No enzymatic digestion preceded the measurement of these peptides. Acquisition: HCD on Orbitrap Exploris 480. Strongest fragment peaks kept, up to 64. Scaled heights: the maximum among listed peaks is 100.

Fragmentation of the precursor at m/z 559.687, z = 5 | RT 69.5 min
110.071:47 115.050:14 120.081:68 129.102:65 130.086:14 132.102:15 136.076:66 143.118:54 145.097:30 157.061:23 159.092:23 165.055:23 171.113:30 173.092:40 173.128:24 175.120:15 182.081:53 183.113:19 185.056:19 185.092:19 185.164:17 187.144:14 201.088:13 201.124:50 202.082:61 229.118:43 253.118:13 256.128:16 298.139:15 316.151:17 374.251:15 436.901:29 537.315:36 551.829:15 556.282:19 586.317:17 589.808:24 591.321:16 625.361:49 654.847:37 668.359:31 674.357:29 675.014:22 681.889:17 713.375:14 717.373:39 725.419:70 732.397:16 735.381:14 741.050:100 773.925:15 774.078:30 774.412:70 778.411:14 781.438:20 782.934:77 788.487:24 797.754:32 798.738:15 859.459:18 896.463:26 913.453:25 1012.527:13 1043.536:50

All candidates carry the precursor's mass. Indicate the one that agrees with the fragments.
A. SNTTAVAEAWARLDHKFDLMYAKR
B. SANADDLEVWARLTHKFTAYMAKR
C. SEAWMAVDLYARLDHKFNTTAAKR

The answer is A, SNTTAVAEAWARLDHKFDLMYAKR.

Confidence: 99%
Peak annotations:
y1	175.12
y3	374.25
y4	537.32
y5	668.36
y6	781.44
y7	896.46
y8	1043.54
y9++	586.32
y10++	654.85
y10+++	436.90
y16+++	674.36
y17+++	717.37
y18+++	741.05
y19+++	774.08
y20+++	797.75
b2	202.08
b2-NH3	185.06
p-NH3^5	556.28
internal-AV-CO	143.12
internal-TA-CO	145.10
internal-AV	171.11
internal-TA	173.09
internal-AE	201.09
internal-LD-CO	201.12
internal-LD	229.12
imm(H)	110.07
imm(F)	120.08
imm(Y)	136.08
imm(W)	159.09
y19+++ 13C	774.41